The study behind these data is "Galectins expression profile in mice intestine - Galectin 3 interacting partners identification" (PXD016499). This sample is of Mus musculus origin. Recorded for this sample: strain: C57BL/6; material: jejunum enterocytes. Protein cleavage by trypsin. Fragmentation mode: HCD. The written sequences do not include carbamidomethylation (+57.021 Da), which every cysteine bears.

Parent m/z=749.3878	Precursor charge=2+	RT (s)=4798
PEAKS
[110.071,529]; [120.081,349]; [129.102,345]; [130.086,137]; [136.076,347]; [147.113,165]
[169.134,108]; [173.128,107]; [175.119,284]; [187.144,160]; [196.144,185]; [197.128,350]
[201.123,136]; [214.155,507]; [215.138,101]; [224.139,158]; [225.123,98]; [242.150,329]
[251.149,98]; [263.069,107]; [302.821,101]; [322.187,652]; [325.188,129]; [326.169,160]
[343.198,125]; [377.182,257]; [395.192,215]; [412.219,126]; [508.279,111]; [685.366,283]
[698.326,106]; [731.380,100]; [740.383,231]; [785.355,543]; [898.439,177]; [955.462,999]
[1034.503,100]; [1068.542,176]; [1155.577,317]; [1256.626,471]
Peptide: QLTSLGISFNDFR, 99%
Modified residues: none
Monoisotopic mass: 1496.7623 Da
Mass error: -0.9 ppm
Matched intensity: 68%
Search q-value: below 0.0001
Observed mass: 1496.761 Da
Stretches of unproven order: Q1-L2, F9-D11
Peak annotations: {"y1": 175.119, "y2": 322.187, "y5": 698.326, "y6": 785.355, "y7": 898.439, "y8": 955.462, "y9": 1068.542, "y10": 1155.577, "y11": 1256.626, "b2": 242.150, "b3": 343.198, "b2-18": 224.139, "b2-17": 225.123, "b3-18": 325.188, "b3-17": 326.169, "b4-18": 412.219, "a2": 214.155, "precursor-18^2": 740.383, "int(SL-28)": 173.128, "int(LT-28)": 187.144, "int(LT-18)": 197.128, "int(SL)": 201.123, "int(LT)": 215.138, "imm. F": 120.081}